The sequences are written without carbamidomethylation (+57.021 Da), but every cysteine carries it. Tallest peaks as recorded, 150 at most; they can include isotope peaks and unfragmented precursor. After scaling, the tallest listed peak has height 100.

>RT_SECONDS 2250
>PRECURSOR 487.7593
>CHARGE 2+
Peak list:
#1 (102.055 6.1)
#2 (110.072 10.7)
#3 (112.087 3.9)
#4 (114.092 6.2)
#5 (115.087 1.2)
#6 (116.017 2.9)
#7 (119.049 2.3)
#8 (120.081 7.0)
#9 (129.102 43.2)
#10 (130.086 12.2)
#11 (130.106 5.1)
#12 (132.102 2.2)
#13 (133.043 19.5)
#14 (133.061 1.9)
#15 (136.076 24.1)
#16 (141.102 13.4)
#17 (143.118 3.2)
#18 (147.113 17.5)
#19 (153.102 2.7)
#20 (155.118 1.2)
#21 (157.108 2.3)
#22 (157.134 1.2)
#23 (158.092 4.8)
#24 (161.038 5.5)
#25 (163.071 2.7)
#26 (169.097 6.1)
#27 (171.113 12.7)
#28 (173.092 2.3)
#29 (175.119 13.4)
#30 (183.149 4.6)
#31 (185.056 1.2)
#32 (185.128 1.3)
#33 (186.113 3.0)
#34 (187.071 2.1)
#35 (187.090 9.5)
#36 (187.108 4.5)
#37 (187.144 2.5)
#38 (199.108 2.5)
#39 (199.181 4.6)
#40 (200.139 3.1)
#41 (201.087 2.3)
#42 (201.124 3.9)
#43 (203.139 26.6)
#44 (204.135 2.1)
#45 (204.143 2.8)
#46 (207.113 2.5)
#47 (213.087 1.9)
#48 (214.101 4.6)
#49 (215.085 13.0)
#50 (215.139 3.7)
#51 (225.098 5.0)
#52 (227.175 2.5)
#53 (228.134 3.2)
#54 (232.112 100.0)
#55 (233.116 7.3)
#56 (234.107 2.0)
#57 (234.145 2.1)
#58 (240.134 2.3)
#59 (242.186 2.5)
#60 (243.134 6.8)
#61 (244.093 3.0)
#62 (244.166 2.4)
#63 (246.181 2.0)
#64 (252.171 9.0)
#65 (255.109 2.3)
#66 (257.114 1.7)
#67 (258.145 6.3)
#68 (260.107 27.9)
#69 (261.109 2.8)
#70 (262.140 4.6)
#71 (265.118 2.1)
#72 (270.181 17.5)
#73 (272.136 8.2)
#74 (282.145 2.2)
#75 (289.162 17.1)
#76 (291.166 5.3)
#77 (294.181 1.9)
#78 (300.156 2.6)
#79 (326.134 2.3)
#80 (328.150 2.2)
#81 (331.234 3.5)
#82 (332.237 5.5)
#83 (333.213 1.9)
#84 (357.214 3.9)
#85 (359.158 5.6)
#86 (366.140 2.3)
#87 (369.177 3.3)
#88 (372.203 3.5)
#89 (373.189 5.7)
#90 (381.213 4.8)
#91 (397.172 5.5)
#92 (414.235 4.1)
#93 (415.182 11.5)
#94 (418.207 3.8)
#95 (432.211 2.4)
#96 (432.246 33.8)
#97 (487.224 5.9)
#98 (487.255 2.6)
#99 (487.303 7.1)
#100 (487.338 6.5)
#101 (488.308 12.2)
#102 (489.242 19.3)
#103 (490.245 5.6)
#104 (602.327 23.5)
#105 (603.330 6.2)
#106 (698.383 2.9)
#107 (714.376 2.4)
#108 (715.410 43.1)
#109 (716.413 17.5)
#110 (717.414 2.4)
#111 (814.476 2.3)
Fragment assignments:
imm E: 102.055
imm R-17: 112.087
a1: 133.043
y1-18: 157.108
y1-17: 158.092
y1: 175.119
a2: 232.112
a2 isotope: 233.116
b2: 260.107
b2 isotope: 261.109
y2-17: 272.136
y2: 289.162
b3: 373.189
y3: 418.207
y5: 602.327
y5 isotope: 603.330
y6-17: 698.383
y6: 715.410
y6 isotope: 716.413
y6 2nd isotope: 717.414
y7: 814.476
Candidate: CVLLAENR (almost certain)
Modifications: only the fixed ones | Molecular formula: C40H71N13O13S | Calculated mass: 973.5015 Da | Error: +2.6 ppm | Share of listed intensity explained: 37% | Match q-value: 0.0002 | Order not shown by the fragments: L4-A5

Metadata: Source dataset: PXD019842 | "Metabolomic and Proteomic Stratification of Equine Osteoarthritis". The origin of the sample is Equus caballus. Experimental condition: material: synovial fluid; extract: ProteoMiner depleted. The peptides come from proteins digested with trypsin. The mass spectrometer used for acquisition was Q Exactive.